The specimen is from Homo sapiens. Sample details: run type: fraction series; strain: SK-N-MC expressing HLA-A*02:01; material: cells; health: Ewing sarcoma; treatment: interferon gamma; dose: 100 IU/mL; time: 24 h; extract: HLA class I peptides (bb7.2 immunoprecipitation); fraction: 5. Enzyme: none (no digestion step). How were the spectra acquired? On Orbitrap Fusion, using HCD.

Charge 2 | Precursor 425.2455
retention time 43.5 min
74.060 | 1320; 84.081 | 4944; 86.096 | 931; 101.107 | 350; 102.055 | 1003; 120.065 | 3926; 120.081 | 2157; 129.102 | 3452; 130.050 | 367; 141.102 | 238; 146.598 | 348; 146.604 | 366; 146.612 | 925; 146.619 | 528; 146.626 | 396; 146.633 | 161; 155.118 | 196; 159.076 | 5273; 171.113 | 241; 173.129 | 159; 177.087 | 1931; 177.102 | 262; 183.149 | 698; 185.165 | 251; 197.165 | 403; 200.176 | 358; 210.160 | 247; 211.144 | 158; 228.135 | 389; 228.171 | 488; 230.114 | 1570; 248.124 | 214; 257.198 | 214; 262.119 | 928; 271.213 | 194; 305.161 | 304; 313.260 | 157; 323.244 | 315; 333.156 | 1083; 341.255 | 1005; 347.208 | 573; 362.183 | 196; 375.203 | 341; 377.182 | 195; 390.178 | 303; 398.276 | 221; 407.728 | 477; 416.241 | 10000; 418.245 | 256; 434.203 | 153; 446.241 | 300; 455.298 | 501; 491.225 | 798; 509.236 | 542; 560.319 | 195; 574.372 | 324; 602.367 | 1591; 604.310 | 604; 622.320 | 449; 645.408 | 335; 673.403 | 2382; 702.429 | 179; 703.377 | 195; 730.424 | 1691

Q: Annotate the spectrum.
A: 74.060 (Imm-T); 84.081 (Imm-K-NH3); 86.096 (Imm-L/I); 101.107 (a1); 102.055 (y1-H2O); 120.065 (y1); 120.081 (Imm-F); 159.076 (y2-H2O); 171.113 (int IG); 177.087 (y2); 200.176 (a2); 210.160 (b2-H2O); 211.144 (b2-NH3); 228.135 (int IGG); 228.171 (b2); 230.114 (y3-H2O); 248.124 (y3); 262.119 (int GGF); 313.260 (a3); 323.244 (b3-H2O); 333.156 (int GGFA); 341.255 (b3); 375.203 (int IGGF); 377.182 (y4-H2O); 398.276 (b4); 416.241 (precursor-H2O 2+); 434.203 (y5-H2O); 455.298 (b5); 491.225 (y6-H2O); 509.236 (y6); 574.372 (a6); 602.367 (b6); 604.310 (y7-H2O); 622.320 (y7); 645.408 (a7); 673.403 (b7); 702.429 (a8); 703.377 (y8-H2O); 730.424 (b8)

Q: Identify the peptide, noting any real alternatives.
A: KVIGGFAGT, 99%